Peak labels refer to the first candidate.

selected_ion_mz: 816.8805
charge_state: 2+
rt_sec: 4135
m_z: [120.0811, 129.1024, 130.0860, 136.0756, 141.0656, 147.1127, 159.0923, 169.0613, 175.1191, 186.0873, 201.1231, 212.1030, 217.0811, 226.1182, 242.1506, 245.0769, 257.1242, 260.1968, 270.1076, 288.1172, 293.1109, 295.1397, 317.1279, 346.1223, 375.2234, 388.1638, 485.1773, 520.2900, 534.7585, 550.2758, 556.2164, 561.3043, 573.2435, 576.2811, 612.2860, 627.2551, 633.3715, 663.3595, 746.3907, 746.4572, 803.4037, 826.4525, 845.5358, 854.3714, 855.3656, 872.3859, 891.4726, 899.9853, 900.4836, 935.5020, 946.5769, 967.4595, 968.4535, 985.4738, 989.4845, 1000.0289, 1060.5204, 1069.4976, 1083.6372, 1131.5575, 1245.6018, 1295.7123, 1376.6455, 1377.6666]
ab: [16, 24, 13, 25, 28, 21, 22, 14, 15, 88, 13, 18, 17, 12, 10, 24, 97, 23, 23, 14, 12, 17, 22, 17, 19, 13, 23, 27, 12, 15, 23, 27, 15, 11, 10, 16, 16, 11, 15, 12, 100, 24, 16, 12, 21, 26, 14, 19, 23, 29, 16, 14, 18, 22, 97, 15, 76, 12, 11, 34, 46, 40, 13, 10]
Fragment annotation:
| m/z | ion |
|---|---|
| 129.1024 | y_1-H2O |
| 130.0860 | y_1-NH3 |
| 147.1127 | y_1 |
| 159.0923 | imm(W) |
| 169.0613 | b_2-NH3 |
| 186.0873 | b_2 |
| 257.1242 | b_3 |
| 260.1968 | y_2 |
| 317.1279 | internal NAM |
| 375.2234 | y_3 |
| 388.1638 | b_4 |
| 485.1773 | b_5-NH3 |
| 556.2164 | b_6-NH3 |
| 561.3043 | y_4 |
| 573.2435 | b_6 |
| 627.2551 | b_7-NH3 |
| 803.4037 | y_7 |
| 989.4845 | y_8 |
| 1060.5204 | y_9 |
| 1131.5575 | y_10 |
| 1245.6018 | y_11 |
| 1376.6455 | y_12 |
ID: ANAMNAAWGGQWDLK - very strong
Calculated mass: 1631.7515 Da; Error: -3.1 ppm; Explained intensity: 53%; Bonds covered: 11 of 14; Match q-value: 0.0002; Organism: Segatella baroniae; Neutral mass: 1631.746 Da; Residues whose order the peaks leave open: A1-N2, G9-Q11

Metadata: The sample under study is from Segatella baroniae B14. Experimental condition: strain: B14; material: cells; medium: M2-B. Peptides were produced with trypsin as the protease. Instrument and fragmentation method: Q Exactive HF, HCD.